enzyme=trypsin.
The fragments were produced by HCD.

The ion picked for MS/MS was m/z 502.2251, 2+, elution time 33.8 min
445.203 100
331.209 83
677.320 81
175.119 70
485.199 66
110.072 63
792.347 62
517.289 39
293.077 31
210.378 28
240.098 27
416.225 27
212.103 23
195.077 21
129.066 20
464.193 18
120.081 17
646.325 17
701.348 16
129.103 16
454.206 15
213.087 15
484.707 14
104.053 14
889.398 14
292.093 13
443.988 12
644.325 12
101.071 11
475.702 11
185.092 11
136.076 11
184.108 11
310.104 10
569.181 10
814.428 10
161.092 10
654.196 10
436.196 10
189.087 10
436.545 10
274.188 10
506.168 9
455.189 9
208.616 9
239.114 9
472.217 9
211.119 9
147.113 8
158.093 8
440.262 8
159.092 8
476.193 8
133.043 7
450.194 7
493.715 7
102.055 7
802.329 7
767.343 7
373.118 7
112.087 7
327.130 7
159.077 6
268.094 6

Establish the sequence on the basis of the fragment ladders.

A precursor at m/z 502.2251 with charge 2+ means a neutral mass of 1002.436 Da.

In the y series, reading runs from the C-terminus and begins at water plus a proton (19.018):
y1 175.119: +156.101 = R
y2 274.188: +99.069 = V
y3 331.209: +57.021 = G
y4 517.289: +186.080 = W
y5 677.320: +160.031 = C(+57.02)
y6 792.347: +115.027 = D
y7 889.398: +97.051 = P
Subtracting the last y ion from MH+: 114.04 = N

Stepping through the b ions from the N-terminus, beginning from a proton (1.007):
b2 212.103: +211.096 = a gap that may be N + P (this step gives no order)
b3 327.130: +115.027 = D

We match the spectrum to NPDC[+57.0215]WGVR, calculated mass 1002.434 Da.

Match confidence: 99%
Annotation:
| m/z | ion |
|---|---|
| 445.203 | y7++ |
| 331.209 | y3 |
| 677.320 | y5 |
| 175.119 | y1 |
| 792.347 | y6 |
| 517.289 | y4 |
| 212.103 | b2 |
| 195.077 | b2-NH3 |
| 213.087 | int(PD) |
| 889.398 | y7 |
| 185.092 | int(PD-CO) |
| 184.108 | a2 |
| 310.104 | b3-NH3 |
| 436.196 | y7-H2O++ |
| 274.188 | y2 |
| 158.093 | y1-NH3 |
| 159.092 | Imm-W |
| 133.043 | Imm-C(cam) |
| 493.715 | precursor-NH3++ |
| 373.118 | int(PDC[+57.0215]) |
| 112.087 | Imm-R-NH3 |
| 327.130 | b3 |